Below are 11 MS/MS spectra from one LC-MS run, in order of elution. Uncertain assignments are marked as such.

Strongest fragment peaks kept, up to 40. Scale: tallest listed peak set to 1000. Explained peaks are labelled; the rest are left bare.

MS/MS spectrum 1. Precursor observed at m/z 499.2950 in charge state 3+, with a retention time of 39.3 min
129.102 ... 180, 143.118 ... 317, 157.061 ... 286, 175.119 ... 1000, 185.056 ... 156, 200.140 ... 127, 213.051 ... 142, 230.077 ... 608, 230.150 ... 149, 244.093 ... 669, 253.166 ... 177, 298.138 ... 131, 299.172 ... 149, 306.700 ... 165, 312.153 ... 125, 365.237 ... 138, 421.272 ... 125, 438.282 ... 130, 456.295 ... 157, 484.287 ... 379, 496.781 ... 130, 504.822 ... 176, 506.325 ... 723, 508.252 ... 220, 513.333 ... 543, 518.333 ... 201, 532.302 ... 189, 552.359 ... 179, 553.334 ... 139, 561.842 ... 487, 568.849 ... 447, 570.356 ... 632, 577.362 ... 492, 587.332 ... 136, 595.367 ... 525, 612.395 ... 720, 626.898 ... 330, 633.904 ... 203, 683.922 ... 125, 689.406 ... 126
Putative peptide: no confident match

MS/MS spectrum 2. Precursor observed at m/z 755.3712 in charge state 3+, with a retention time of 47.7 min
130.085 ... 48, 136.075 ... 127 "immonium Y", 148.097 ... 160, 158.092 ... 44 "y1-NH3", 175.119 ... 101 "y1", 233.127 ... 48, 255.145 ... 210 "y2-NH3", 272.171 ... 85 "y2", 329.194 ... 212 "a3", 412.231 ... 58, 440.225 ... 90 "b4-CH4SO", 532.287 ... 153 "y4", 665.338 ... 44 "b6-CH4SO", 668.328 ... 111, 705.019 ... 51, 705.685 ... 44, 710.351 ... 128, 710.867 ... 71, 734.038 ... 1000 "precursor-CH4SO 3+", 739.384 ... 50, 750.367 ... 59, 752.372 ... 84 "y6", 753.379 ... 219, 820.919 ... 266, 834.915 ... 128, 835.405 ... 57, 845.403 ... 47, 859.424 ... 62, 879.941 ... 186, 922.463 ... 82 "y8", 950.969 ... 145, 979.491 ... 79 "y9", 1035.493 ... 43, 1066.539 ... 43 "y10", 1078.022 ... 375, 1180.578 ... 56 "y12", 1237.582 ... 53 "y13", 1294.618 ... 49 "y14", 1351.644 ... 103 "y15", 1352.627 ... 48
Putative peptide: R[Dimethyl]GDM[Oxidation]PQR[Dimethyl]GGGGGSGGIGYPYPR
Estimated confidence: fair, 80%
Could also be: something unlisted, speculative, 20%

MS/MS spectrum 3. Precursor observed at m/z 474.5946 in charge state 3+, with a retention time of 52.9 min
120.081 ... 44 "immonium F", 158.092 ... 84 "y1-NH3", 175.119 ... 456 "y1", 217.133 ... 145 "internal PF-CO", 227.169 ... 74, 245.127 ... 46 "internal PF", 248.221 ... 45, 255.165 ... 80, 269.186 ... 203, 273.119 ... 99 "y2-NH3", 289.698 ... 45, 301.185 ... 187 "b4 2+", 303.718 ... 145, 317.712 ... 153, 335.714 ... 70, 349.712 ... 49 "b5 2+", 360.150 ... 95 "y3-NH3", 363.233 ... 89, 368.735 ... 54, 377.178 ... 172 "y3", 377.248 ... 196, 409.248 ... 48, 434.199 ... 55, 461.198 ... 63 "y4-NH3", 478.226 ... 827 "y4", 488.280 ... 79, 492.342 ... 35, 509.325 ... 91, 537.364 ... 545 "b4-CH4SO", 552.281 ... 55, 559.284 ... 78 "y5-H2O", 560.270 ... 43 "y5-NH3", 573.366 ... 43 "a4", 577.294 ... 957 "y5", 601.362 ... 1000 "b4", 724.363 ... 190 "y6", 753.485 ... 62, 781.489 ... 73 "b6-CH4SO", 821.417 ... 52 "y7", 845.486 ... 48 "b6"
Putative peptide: [Dimethyl:2H(4)]-M[Oxidation]K[Dimethyl:2H(4)]FNPFVTSDR
Estimated confidence: good, 90%

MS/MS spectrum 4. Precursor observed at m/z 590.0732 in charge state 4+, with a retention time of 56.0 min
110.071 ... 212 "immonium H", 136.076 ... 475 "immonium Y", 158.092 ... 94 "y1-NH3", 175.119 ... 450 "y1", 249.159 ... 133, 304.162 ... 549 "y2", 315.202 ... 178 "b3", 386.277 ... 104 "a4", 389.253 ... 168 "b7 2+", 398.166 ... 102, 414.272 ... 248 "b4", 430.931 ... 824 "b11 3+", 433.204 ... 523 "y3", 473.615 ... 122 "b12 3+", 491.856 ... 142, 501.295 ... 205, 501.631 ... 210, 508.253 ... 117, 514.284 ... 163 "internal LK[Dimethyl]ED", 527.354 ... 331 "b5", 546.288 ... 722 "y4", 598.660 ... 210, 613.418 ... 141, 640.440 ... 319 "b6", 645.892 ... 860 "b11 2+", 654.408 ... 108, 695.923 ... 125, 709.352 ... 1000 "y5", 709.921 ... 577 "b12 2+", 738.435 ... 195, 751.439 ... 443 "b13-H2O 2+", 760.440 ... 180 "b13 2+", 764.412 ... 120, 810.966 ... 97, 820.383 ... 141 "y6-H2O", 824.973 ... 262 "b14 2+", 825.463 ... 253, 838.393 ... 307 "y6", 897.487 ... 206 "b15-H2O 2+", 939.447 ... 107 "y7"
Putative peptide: GTK[Dimethyl]VILHLK[Dimethyl]EDQTEYLEER
Estimated confidence: good, 85%
Could also be: something unlisted, speculative, 15%

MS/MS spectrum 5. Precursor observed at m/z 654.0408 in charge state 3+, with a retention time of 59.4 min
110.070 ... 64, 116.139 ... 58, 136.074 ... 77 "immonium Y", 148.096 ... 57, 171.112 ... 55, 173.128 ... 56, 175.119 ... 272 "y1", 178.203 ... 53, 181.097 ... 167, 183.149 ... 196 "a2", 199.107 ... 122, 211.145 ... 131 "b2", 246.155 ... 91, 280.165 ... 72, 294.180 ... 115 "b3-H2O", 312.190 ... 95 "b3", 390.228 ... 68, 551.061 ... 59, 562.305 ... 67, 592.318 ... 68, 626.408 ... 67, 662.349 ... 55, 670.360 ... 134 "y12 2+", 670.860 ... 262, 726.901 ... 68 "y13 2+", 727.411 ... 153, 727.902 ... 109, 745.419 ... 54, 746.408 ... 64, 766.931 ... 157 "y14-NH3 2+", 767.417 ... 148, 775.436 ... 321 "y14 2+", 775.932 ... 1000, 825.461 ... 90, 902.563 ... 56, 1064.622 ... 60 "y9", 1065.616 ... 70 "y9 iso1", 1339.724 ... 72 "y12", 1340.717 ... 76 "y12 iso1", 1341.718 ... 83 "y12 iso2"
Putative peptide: LPTVPLSGMYNK[Dimethyl]SGGK[Dimethyl]VR
Estimated confidence: speculative, 35%
Could also be: something unlisted, fair, 65%

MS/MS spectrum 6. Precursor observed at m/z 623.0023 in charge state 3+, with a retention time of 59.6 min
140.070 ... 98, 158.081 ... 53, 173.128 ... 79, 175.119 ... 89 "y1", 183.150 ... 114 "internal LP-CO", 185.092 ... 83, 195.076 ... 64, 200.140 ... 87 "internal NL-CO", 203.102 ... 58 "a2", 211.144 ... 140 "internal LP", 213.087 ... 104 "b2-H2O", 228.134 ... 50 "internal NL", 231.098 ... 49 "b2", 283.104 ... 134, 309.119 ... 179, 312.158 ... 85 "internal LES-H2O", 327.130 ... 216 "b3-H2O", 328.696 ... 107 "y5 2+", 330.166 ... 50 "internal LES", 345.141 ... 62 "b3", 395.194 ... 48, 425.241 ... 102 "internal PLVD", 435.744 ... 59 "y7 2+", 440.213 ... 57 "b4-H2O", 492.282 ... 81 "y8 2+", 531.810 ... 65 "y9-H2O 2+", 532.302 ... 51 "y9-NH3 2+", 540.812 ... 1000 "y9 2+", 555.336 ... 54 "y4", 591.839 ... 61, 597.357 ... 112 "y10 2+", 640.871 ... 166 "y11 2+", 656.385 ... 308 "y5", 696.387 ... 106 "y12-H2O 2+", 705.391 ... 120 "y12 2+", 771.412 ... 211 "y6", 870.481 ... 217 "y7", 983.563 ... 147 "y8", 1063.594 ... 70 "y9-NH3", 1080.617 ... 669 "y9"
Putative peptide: ETNLESLPLVDTHSK[Dimethyl]R
Estimated confidence: good, 85%
Could also be: something unlisted, speculative, 15%

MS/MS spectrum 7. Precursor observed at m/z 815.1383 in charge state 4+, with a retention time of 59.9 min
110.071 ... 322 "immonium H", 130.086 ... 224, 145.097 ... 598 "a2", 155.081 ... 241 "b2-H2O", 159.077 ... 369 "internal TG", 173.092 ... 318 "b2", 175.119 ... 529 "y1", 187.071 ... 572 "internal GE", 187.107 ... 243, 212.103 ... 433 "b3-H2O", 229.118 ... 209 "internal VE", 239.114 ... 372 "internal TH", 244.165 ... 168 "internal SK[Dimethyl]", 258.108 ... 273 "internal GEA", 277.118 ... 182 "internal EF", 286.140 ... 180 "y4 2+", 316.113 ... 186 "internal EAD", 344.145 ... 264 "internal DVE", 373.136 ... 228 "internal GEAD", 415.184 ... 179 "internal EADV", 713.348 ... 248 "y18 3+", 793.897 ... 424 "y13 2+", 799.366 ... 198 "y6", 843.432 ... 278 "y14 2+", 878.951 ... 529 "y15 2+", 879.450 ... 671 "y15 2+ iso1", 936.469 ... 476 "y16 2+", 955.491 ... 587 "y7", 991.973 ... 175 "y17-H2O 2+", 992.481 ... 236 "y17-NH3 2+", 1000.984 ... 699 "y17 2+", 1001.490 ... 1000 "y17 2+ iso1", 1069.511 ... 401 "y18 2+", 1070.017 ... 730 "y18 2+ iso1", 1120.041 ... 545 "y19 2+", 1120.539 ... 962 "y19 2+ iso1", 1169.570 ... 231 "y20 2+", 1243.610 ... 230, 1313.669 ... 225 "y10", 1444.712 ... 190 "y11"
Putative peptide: ATGEADVEFVTHEDAVAAMSK[Dimethyl]DK[Dimethyl]NNMQHR
Estimated confidence: good, 85%
Could also be: something unlisted, speculative, 15%

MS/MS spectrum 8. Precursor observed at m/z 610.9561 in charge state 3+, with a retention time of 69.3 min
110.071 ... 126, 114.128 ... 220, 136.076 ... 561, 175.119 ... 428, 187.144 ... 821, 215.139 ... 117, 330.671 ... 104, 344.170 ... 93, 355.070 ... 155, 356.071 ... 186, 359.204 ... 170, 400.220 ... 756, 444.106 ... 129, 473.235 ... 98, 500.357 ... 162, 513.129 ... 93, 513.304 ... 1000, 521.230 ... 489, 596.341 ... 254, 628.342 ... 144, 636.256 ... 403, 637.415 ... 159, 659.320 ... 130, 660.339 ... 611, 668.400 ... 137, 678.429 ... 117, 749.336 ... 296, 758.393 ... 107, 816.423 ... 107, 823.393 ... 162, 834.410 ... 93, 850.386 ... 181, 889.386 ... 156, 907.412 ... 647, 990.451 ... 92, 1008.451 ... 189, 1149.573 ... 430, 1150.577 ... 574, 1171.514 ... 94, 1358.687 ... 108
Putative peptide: no confident match

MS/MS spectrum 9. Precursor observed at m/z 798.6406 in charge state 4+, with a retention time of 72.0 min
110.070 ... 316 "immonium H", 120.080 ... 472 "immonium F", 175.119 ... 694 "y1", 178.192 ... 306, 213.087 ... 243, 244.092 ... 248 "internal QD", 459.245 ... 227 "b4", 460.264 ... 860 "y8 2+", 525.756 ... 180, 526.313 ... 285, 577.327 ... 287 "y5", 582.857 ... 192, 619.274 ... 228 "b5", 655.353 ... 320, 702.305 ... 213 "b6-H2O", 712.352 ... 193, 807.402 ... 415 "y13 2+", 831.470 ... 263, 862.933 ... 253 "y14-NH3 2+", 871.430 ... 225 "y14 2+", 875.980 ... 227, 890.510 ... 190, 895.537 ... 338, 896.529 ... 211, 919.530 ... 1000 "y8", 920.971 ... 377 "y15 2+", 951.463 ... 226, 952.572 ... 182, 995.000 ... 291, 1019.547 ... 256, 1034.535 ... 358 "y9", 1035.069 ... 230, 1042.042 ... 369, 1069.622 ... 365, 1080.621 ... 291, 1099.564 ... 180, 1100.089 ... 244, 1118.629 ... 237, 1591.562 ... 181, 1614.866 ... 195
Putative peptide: [Dimethyl]-TETVC[Carbamidomethyl]TFQDGALVQHQQWDGK[Dimethyl]ESTITR
Estimated confidence: tentative, 40%
Could also be: something unlisted, tentative, 60%

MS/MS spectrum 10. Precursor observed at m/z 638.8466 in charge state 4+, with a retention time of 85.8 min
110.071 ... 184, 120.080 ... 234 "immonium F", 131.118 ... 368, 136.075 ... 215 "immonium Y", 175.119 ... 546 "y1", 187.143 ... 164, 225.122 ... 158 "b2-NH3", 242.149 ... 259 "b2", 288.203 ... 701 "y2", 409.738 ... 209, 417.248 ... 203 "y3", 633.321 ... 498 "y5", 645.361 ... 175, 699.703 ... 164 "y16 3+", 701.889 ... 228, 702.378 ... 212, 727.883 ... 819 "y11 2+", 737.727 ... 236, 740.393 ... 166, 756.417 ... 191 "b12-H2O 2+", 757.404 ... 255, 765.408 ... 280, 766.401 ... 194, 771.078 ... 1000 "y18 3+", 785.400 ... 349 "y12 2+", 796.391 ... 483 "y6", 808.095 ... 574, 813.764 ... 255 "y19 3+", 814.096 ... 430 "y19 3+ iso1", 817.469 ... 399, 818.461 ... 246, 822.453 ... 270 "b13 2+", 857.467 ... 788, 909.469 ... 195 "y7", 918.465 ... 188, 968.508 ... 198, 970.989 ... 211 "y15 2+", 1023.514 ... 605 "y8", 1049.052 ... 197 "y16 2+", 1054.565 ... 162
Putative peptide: LQTLK[Dimethyl]EELDFQK[Dimethyl]NIYSEELR
Estimated confidence: good, 85%
Could also be: something unlisted, speculative, 15%

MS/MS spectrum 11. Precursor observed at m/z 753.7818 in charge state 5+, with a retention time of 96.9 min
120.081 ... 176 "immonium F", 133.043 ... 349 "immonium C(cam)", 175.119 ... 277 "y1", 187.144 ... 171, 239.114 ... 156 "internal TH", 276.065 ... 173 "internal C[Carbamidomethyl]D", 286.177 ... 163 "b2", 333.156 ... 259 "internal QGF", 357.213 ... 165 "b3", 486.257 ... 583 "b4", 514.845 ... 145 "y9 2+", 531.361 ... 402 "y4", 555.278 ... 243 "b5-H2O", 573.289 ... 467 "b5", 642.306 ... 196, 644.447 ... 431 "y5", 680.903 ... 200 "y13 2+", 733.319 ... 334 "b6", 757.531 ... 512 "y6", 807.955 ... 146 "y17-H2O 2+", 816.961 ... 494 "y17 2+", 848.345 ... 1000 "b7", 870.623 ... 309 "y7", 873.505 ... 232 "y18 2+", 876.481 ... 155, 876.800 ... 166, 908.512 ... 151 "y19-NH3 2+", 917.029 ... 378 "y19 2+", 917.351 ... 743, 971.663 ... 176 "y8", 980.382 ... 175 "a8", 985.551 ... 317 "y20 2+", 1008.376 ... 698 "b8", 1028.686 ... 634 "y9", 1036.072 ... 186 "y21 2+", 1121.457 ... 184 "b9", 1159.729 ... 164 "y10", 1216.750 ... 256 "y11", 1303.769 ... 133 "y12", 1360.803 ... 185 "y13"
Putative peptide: K[Dimethyl]EAESC[Carbamidomethyl]DC[Carbamidomethyl]LQGFQLTHSLGGGTGSGMGTLLISK[Dimethyl]IR
Estimated confidence: good, 85%
Could also be: something unlisted, speculative, 15%

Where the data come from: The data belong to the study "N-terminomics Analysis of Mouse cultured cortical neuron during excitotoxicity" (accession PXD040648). The sample analysed here came from Mus musculus. Recorded for this sample: strain: C57BL/6; material: primary cortical neurons (embryonic, 7 days in vitro); medium: neurobasal medium with B27; extract: N-terminal peptide enrichment (TAILS); fraction: fraction 2. The peptides come from proteins digested with trypsin. MS instrument: LTQ Orbitrap | fragmentation: HCD.